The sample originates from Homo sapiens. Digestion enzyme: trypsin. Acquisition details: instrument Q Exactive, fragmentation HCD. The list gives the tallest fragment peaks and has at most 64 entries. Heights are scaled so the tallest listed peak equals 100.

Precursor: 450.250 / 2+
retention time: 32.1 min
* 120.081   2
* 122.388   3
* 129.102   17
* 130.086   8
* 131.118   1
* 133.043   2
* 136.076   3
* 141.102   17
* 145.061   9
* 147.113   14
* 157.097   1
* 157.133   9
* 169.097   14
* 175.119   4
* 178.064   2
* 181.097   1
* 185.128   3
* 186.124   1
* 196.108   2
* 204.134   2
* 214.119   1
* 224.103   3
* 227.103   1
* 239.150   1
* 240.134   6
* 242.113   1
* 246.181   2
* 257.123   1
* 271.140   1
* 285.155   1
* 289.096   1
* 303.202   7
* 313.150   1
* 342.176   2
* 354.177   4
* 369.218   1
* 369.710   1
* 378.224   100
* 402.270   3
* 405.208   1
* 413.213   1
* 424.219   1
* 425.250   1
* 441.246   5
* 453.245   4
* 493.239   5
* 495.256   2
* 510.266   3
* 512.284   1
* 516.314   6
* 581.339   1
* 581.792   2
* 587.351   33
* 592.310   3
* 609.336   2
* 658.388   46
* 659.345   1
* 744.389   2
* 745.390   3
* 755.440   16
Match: GSPAANVGVK [99%]
Modifications: none
Formula: C38H66N12O13
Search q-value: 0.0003
Taxon: Bos taurus
Observed mass: 898.485 Da
Stretches of unproven order: G1-S2
Identified fragments: 129.102 = y1-18, 130.086 = y1-17, 141.102 = internal PA-28, 145.061 = b2, 147.113 = y1, 157.097 = internal VG, 169.097 = internal PA, 214.119 = a3, 224.103 = b3-18, 240.134 = internal PAA, 242.113 = b3, 246.181 = y2, 257.123 = internal AAN, 271.140 = internal NVG, 285.155 = a4, 303.202 = y3, 313.150 = b4, 342.176 = internal ANVG, 354.177 = internal PAAN, 369.710 = y8-17(2+), 378.224 = y8(2+), 402.270 = y4, 441.246 = precursor-18(2+), 453.245 = internal PAANV, 510.266 = internal PAANVG, 516.314 = y5, 587.351 = y6, 658.388 = y7, 755.440 = y8